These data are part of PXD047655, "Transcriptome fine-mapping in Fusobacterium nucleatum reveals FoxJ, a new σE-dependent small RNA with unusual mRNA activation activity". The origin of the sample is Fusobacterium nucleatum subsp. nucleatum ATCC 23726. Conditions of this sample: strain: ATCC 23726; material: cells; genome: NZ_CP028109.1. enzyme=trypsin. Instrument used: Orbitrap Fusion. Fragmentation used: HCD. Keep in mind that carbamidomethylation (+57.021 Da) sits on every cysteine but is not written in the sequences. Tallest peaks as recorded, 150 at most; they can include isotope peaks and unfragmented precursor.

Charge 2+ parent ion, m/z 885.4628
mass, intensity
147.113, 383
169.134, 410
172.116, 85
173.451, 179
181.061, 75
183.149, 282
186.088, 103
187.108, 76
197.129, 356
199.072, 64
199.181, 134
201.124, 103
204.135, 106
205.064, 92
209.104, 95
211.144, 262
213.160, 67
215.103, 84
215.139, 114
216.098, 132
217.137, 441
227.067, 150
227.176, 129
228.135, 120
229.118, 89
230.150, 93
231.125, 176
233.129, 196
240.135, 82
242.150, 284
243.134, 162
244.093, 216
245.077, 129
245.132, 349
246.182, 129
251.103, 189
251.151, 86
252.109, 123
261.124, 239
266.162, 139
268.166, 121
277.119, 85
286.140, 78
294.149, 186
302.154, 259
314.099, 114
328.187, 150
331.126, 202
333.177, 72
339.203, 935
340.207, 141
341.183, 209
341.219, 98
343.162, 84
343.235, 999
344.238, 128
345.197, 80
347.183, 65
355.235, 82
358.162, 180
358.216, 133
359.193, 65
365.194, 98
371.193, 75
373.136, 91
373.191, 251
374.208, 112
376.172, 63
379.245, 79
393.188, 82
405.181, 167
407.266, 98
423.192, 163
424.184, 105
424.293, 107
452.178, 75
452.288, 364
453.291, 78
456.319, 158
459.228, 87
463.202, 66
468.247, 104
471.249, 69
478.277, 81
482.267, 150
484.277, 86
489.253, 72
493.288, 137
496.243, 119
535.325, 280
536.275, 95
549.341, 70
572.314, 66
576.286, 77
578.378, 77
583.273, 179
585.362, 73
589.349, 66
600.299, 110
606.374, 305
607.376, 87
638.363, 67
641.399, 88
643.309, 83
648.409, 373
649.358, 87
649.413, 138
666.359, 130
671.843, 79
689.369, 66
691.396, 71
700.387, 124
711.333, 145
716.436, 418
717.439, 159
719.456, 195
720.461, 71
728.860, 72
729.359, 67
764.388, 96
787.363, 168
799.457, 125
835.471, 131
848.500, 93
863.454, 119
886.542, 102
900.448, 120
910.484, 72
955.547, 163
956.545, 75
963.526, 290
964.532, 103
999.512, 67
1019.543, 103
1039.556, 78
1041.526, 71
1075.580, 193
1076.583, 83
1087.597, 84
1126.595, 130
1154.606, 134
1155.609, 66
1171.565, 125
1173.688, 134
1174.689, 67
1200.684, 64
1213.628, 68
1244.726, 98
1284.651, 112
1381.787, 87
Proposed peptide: MIGAIIGDVIGSFYEGK
Probability correct: 90%
Mods: none
Theoretical neutral mass: 1768.9070 Da
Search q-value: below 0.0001
Source protein: ADP-ribosylglycohydrolase (HMPREF0397_0020, D5R9Y5)
Location: 1-17
Protein's organism: Fusobacterium nucleatum
Precursor neutral mass: 1768.911 Da
Order not shown by the fragments: M1-I2, G7-D8, G11-S12
Marked peaks: y1 at 147.113; y2 at 204.135; y3 at 333.177; y4 at 496.243; y5 at 643.309; y7 at 787.363; y8 at 900.448; y9 at 999.512; y11 at 1171.565; y12 at 1284.651; b2 at 245.132; b3 at 302.154; b4 at 373.191; y2-NH3 at 187.108; a2 at 217.137; a4 at 345.197